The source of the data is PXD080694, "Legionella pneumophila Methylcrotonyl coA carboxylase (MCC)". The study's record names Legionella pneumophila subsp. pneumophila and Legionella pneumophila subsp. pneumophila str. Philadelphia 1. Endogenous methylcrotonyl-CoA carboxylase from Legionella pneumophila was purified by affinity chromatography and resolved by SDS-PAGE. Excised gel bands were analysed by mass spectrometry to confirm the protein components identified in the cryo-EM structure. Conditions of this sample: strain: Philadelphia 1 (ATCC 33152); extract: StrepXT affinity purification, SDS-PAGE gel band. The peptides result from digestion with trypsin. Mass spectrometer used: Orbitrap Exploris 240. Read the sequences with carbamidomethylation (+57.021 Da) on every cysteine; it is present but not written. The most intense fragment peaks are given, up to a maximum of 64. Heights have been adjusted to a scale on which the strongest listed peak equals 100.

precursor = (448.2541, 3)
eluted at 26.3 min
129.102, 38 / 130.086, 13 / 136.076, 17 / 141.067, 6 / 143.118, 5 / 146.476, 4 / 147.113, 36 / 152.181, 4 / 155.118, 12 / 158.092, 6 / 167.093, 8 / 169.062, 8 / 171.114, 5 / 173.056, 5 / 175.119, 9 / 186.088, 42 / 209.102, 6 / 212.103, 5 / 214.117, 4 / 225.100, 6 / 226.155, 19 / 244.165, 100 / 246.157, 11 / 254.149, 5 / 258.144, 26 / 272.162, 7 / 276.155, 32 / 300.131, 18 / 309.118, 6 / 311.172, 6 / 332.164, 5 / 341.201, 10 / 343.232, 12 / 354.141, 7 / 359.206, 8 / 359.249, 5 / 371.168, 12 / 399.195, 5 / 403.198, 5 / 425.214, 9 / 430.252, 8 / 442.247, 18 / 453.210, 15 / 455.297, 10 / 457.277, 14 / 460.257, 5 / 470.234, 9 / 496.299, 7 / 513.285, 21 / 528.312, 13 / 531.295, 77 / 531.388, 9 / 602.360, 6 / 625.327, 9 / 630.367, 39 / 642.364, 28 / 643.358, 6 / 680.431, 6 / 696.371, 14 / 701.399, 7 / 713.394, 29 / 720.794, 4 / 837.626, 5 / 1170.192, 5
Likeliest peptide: KMVTAVANANVPK [0.99]
Modifications: none; Chemical formula: C58H103N17O17S; Precursor error: -2.5 ppm; Matched intensity: 70%; Bond coverage: 10 of 12; From protein: Propionyl CoA carboxylase beta subunit (lpg1827, Q5ZUH1); Taxon: Legionella pneumophila; Measured neutral mass: 1341.740 Da; Peptide ends: one end was not made by the enzyme
Assignments: y1 +K (147.113) | y2 +P (244.165) | y3 +V (343.232) | y4 +N (457.277) | y5 +A (528.312) | y6 +N (642.364) | y7 +A (713.394) | y9 2+ +AV (442.247) | b3 +KMV (359.206) | b4 +T (460.257) | b5 +A (531.295) | b6 +V (630.367) | b7 +A (701.399) | y1-H2O (129.102) | y1-NH3 (130.086) | y2-H2O (226.155) | y6-NH3 (625.327) | y7-NH3 (696.371) | b3-H2O (341.201) | b5-H2O (513.285) | int AV-CO (143.118) | int AN-CO (158.092) | int AV (171.114) | int AN (186.088) | int NV (214.117) | int VTA-H2O (254.149) | int VTA (272.162) | int NAN (300.131) | int NVP (311.172) | int MVT (332.164) | int ANAN (371.168) | int NANV (399.195) | int MVTA (403.198)